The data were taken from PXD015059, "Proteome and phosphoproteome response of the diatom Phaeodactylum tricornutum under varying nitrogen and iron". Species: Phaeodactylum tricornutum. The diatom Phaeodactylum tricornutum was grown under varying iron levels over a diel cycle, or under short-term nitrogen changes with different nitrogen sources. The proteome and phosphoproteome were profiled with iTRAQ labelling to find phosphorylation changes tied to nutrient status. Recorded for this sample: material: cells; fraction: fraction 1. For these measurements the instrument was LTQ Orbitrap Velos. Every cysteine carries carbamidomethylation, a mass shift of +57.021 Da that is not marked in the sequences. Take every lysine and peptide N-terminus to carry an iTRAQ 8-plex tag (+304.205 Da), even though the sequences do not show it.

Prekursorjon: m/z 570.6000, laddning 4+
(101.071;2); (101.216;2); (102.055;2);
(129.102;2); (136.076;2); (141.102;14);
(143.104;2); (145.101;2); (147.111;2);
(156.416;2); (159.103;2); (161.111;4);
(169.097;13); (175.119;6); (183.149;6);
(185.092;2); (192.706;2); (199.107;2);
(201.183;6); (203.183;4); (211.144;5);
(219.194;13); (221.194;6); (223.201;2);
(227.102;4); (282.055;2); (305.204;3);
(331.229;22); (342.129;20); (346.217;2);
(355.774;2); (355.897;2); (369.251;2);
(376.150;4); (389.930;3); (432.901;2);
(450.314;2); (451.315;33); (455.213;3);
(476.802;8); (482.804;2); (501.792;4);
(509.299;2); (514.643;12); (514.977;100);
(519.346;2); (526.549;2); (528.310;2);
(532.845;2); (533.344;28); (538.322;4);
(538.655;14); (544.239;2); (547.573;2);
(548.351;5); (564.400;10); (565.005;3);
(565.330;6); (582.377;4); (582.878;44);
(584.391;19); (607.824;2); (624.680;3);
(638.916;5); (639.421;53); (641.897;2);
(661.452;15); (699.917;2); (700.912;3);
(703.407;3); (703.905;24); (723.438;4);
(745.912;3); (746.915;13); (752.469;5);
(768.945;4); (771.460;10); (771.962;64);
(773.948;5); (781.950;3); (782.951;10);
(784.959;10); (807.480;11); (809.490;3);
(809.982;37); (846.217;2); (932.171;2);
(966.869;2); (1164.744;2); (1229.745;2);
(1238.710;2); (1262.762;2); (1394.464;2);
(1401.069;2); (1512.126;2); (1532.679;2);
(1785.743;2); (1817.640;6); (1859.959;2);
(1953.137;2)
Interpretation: KSQLVLPEDPLK (probable)
Modifications: only the fixed ones; Theoretical neutral mass: 2278.4028 Da
Fragment annotation: y1 (451.315) | y2 (564.400) | y3 (661.452) | y3²⁺ (331.229) | y6²⁺ (501.792) | b3²⁺ (476.802) | b4²⁺ (533.344) | b5 (1164.744) | b5²⁺ (582.878) | b6²⁺ (639.421) | b8²⁺ (752.469) | b9²⁺ (809.982) | internal-LP-CO (183.149) | internal-PE-CO (199.107) | internal-LP (211.144) | internal-PE (227.102) | internal-PED (342.129) | internal-LPED (455.213) | Imm-Q (101.071) | Imm-E (102.055)